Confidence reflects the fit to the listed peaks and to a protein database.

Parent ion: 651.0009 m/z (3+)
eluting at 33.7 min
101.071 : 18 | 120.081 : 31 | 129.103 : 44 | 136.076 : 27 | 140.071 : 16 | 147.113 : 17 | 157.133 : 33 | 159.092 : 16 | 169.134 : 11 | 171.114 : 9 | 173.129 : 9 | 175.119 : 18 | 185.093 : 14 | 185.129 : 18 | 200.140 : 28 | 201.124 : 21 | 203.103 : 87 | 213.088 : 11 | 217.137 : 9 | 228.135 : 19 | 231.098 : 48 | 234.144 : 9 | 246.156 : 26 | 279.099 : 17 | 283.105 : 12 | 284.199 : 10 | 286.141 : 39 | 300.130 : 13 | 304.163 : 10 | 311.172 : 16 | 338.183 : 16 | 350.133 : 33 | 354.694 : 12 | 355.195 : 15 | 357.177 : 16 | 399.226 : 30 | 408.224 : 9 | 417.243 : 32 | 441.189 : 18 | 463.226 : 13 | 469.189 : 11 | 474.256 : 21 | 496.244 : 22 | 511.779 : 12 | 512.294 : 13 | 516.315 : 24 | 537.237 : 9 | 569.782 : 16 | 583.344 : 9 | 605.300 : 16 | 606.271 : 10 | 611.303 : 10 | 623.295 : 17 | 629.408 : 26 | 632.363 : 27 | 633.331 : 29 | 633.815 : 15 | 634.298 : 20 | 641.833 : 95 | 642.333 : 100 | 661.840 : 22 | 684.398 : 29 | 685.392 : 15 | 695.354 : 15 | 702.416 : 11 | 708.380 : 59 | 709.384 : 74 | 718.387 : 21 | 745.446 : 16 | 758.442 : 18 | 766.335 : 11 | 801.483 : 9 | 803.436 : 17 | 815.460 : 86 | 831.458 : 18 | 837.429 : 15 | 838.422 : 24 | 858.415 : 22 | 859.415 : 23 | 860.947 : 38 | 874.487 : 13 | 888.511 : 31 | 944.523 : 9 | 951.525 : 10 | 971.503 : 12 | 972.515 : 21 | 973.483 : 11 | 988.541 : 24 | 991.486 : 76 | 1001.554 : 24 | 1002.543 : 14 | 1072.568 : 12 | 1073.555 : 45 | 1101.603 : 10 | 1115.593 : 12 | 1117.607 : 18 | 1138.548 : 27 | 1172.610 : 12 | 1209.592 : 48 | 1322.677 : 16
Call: TEDGLLIAFPKDQDFNK 0.99
Modified residues: none; Formula: C88H135N21O29; Theoretical neutral mass: 1949.9735 Da; Precursor mass error: +3.8 ppm; Explained intensity: 41%; Neutral mass: 1949.981 Da; Order not shown by the fragments: T1-E2, G4-L5, P10-K11, D12-D14, F15-N16
Annotated peaks: 101.07 (Q immonium), 120.08 (F immonium), 129.10 (y1-18), 147.11 (y1), 203.10 (a2), 213.09 (b2-18), 231.10 (b2), 284.20 (int(GLL)), 286.14 (int(DGL)), 399.23 (int(DGLL)), 408.22 (y3), 496.24 (y8^2), 569.78 (y9^2), 605.30 (y10^2), 611.30 (b6-18), 641.83 (b12-18^2), 642.33 (b12-17^2), 661.84 (y11^2), 709.38 (y12-18^2), 718.39 (y12^2), 766.34 (y6), 803.44 (y14^2), 860.95 (y15^2), 973.48 (y8-18), 991.49 (y8), 1138.55 (y9), 1209.59 (y10), 1322.68 (y11)
Probable second peptide in the scan: VEQLFPLPTEK [z=2] - 357.18 (b3), 474.26 (y4), 684.40 (y6), 831.46 (y7)

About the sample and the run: The study's record names Cellulophaga lytica and Pseudosulfitobacter pseudonitzschiae. Sample conditions: material: cells from agar colonies; medium: RMAR agar (1.2% agar). The sample was digested using trypsin. Which instrument and fragmentation? Orbitrap Exploris 480 and HCD.